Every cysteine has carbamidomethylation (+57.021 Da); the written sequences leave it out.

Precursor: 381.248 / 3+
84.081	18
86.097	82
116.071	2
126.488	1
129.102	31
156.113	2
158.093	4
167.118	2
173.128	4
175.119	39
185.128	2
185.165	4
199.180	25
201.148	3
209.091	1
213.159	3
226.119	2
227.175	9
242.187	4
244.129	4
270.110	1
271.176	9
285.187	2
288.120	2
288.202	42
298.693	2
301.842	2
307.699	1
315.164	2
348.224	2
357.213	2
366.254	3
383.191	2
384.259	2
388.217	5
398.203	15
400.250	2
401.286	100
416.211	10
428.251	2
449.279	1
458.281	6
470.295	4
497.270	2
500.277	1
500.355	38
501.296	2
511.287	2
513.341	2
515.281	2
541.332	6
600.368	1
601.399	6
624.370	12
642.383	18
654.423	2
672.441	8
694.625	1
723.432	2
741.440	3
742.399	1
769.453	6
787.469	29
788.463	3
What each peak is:
175.119: y1 +R
288.202: y2 +L
401.286: y3 +L
201.148: y3^2
500.355: y4 +V
601.399: y5 +T
672.441: y6 +A
787.469: y7 +D
458.281: y8^2 +K
227.175: b2 +LL
470.295: b4 +KD
541.332: b5 +A
642.383: b6 +T
741.440: b7 +V
158.093: y1-NH3
271.176: y2-NH3
384.259: y3-NH3
654.423: y6-H2O
769.453: y7-H2O
449.279: y8-H2O^2
624.370: b6-H2O
723.432: b7-H2O
199.180: a2
513.341: a5
185.165: internal VL-CO
213.159: internal VL
242.187: internal LK
244.129: internal KD
270.110: internal DAT-H2O
288.120: internal DAT
315.164: internal KDA
357.213: internal LKD
416.211: internal KDAT
428.251: internal LKDA
84.081: Imm-K-NH3
86.097: Imm-L/I
ID: LLKDATVLLR
Est. probability: 0.99
Modifications: none
Elemental formula: C52H96N14O14
Intensity explained: 84%
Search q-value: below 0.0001
Protein match: DNA ligase (SMACR_00082, A0A8S8ZKB7)
Species: Sordaria macrospora

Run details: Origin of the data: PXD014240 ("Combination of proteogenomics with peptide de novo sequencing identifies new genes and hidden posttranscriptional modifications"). organism=Sordaria macrospora. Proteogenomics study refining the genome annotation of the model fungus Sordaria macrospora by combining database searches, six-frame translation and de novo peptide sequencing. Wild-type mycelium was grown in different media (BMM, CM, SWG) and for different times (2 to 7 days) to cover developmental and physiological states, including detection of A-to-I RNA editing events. Recorded for this sample: strain: R19027 (wild type); genotype: wild type; genome: PRJNA391581; material: mycelium; time: 7 days; medium: BMM liquid medium; method: trypsin digestion, pH 8. enzyme=trypsin.